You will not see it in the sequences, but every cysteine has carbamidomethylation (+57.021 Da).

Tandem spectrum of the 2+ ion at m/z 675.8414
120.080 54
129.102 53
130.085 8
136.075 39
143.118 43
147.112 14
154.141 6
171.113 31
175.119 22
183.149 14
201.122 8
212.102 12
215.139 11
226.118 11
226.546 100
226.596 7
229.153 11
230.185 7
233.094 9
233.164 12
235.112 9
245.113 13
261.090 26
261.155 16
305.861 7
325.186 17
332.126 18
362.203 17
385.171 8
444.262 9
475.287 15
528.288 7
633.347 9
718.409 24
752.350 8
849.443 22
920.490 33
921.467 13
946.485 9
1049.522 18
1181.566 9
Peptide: AVMEAMGSVLTNK (prob. 0.99)
Modifications: none
Chemical formula: C56H99N15O19S2
Precursor error: -0.0 ppm
Share of listed intensity explained: 40%
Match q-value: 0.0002
From protein: Serine hydroxymethyltransferase (glyA, H9UAC1)
Organism: Fervidobacterium pennivorans
Neutral mass: 1349.668 Da
Cleavage: one end was not made by the enzyme
Labelled peaks: 147.112 (y1) | 261.155 (y2) | 362.203 (y3) | 475.287 (y4) | 718.409 (y7) | 849.443 (y8) | 920.490 (y9) | 1049.522 (y10) | 171.113 (b2) | 129.102 (y1-H2O) | 130.085 (y1-NH3) | 143.118 (a2) | 332.126 (internal MEA)

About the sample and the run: Sampled organism(s): Fervidobacterium pennivorans DSM 9078. Experimental condition: strain: DSM 9078; genome: CP003260. Enzymatic digestion was performed using trypsin. These spectra were measured on Orbitrap Exploris 480.